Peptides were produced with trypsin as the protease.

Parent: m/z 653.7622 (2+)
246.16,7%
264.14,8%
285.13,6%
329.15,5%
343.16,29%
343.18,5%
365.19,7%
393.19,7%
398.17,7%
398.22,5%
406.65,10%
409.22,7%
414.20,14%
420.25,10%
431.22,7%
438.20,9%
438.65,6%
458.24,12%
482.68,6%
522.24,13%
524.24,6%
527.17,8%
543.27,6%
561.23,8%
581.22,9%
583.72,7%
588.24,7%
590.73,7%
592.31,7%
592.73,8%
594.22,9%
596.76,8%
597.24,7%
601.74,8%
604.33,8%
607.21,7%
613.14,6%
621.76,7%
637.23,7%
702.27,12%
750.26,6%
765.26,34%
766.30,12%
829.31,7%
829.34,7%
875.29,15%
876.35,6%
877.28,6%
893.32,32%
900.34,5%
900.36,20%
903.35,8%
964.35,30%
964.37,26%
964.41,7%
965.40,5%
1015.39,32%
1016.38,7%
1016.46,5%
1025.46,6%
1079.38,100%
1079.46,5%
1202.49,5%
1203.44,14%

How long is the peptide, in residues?
Peptide length = 10 residues.

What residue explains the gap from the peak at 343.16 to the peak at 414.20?
For a gap of 71.04, the match is alanine (A), with residue mass 71.04.

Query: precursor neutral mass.
1305.510 Da, i.e. (m/z − 1.00728) × 2.

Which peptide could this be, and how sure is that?
1. NLDAQY[+79.9663]EM[+15.9949]AR - firm, 99%

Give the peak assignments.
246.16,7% unassigned
264.14,8% unassigned
285.13,6% unassigned
329.15,5% unassigned
343.16,29% b(3)
343.18,5% unassigned
365.19,7% unassigned
393.19,7% y(3)
398.17,7% unassigned
398.22,5% unassigned
406.65,10% unassigned
409.22,7% unassigned
414.20,14% b(4)
420.25,10% unassigned
431.22,7% unassigned
438.20,9% unassigned
438.65,6% y(6)-NH3^2+
458.24,12% y(4)-CH4SO
482.68,6% y(7)^2+
522.24,13% y(4)
524.24,6% b(5)-H2O
527.17,8% unassigned
543.27,6% unassigned
561.23,8% unassigned
581.22,9% unassigned
583.72,7% unassigned
588.24,7% unassigned
590.73,7% unassigned
592.31,7% unassigned
592.73,8% unassigned
594.22,9% unassigned
596.76,8% unassigned
597.24,7% unassigned
601.74,8% unassigned
604.33,8% unassigned
607.21,7% unassigned
613.14,6% unassigned
621.76,7% precursor-CH4SO^2+
637.23,7% unassigned
702.27,12% unassigned
750.26,6% unassigned
765.26,34% y(5)
766.30,12% unassigned
829.31,7% unassigned
829.34,7% unassigned
875.29,15% unassigned
876.35,6% unassigned
877.28,6% unassigned
893.32,32% y(6)
900.34,5% unassigned
900.36,20% y(7)-CH4SO
903.35,8% unassigned
964.35,30% y(7)
964.37,26% unassigned
964.41,7% unassigned
965.40,5% unassigned
1015.39,32% y(8)-CH4SO
1016.38,7% unassigned
1016.46,5% unassigned
1025.46,6% unassigned
1079.38,100% y(8)
1079.46,5% unassigned
1202.49,5% unassigned
1203.44,14% unassigned